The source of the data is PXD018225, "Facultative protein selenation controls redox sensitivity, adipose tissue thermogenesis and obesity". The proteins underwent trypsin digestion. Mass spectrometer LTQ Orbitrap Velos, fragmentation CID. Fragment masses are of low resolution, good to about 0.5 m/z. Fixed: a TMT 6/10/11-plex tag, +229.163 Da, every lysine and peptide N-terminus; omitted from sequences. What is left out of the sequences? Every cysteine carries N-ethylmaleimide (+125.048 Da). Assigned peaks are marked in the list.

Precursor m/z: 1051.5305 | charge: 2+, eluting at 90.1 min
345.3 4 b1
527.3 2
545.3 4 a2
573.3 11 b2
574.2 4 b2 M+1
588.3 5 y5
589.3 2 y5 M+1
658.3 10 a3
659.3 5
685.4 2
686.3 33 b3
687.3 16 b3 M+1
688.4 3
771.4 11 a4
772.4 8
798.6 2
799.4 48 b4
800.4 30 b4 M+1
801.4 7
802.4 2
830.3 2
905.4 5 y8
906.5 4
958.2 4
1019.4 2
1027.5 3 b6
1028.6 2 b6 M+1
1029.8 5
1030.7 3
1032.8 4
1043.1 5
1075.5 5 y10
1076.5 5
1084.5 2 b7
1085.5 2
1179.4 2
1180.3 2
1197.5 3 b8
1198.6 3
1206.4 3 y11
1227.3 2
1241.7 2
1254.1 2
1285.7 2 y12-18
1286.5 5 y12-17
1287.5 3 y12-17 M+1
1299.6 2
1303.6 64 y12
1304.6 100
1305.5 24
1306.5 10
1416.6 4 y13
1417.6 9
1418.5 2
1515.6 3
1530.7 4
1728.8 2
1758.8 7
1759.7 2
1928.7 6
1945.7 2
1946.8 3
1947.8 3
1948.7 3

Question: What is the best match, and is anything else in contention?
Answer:
- DCLIPMGITSENVAER - 99%

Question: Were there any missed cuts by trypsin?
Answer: None present.

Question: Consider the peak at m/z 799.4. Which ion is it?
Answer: m/z 799.4 represents b4, namely the first 4 residues (DCLI), charge 1+.

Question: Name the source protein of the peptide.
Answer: 3-ketoacyl-CoA thiolase B, peroxisomal (Acaa1b, Q8VCH0), residues 176 to 191.

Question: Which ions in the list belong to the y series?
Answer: y5, y8, y10, y11, y12 and y13.